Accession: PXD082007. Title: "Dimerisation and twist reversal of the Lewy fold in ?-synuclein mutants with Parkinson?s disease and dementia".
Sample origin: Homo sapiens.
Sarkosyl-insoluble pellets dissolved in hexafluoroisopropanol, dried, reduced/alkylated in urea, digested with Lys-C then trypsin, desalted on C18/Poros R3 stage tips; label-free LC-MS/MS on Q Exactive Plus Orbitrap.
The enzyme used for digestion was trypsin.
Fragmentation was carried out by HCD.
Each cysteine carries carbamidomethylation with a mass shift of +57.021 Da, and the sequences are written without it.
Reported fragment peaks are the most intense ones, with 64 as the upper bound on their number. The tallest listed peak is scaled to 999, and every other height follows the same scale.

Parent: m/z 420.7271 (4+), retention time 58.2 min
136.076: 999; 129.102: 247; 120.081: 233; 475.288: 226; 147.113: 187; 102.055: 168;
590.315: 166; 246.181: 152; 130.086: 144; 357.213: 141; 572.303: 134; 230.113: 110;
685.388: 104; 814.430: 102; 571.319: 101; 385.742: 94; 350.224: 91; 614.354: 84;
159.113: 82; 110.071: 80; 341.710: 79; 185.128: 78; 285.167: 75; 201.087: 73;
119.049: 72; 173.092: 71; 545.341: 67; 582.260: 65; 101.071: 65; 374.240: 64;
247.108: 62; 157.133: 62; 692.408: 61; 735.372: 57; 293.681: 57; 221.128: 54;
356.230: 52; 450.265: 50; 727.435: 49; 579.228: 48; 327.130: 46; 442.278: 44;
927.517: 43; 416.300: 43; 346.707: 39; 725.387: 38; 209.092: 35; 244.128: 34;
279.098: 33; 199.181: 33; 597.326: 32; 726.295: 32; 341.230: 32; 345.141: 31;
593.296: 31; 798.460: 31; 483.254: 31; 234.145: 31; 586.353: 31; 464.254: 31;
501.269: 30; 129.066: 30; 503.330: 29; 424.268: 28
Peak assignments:
mz,ion
147.113,y1 +K
246.181,y2 +V
374.240,y3 +Q
475.288,y4 +T
590.315,y5 +D
244.128,b2 +KD
501.269,b4 +KE
614.354,b5 +I
727.435,b6 +I
927.517,b8 +AE
129.102,y1-H2O
130.086,y1-NH3
356.230,y3-H2O
357.213,y3-NH3
572.303,y5-H2O
735.372,y6-H2O
483.254,b4-H2O
597.326,b5-NH3
586.353,a5
157.133,int(IA-CO)
173.092,int(AE-CO)
185.128,int(IA)
201.087,int(AE)
230.113,int(TQ)
279.098,int(YD)
327.130,int(DTQ-H2O)
345.141,int(DTQ)
101.071,Imm-Q
102.055,Imm-E
136.076,Imm-Y
Candidate peptides:
1. KDKEIIAEYDTQVK (very strong, 99%)
Modified residues: none
Share of listed intensity explained: 64%
Backbone bonds with an ion: 10 of 13
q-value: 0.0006
Neutral mass: 1678.879 Da
Order not fixed by the main ion series: K1-D2, K3-E4, A7-E8